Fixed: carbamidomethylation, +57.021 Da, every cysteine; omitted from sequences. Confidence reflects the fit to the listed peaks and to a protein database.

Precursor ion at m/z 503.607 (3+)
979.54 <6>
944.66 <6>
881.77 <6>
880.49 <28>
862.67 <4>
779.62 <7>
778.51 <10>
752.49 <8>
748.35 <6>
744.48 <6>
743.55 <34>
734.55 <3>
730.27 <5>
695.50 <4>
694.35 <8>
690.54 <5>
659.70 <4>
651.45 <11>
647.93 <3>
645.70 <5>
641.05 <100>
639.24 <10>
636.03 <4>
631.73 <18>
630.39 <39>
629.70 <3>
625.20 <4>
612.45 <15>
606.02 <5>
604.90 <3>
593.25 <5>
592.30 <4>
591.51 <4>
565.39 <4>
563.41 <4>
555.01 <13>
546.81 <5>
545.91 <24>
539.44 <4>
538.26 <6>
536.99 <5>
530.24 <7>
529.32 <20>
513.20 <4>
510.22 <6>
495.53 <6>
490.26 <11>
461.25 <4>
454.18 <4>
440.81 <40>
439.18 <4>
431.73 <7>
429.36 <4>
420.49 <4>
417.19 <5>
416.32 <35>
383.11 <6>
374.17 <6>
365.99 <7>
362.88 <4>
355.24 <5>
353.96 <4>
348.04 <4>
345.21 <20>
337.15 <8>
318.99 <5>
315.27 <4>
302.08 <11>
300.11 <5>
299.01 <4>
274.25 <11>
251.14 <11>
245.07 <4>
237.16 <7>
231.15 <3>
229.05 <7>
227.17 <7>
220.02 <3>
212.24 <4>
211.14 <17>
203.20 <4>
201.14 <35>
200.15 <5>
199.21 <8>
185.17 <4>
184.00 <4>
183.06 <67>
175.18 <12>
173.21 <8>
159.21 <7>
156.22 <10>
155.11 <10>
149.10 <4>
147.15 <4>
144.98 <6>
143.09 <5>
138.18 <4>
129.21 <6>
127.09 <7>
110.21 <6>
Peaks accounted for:
175.18,y1+ +R
274.25,y2+ +V
345.21,y3+ +A
173.21,y3++
416.32,y4+ +A
529.32,y5+ +I
630.39,y6+ +T
743.55,y7+ +L
880.49,y8+ +H
440.81,y8++
979.54,y9+ +V
490.26,y9++
555.01,y10++ +E
641.05,y12++ +GD
229.05,b2+ +EV
545.91,y10-H2O++
211.14,b2-H2O+
201.14,a2+
612.45,y11++ or y6-H2O+
417.19,y4+ 13C
744.48,y7+ 13C
First choice: EVGDEVHLTIAAVR - 0.99
Modifications: none | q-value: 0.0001 | Stretches of unproven order: E1-V2, G3-D4

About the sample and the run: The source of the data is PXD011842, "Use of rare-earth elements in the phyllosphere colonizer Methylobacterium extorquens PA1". Organism(s): Methylorubrum extorquens PA1. Experimental condition: strain: PA1; material: bacterial cells. Enzyme used for proteolysis: trypsin. Instrument = Orbitrap Fusion; fragmentation = HCD. Fragments were measured at unit resolution, so match them within 0.5 m/z.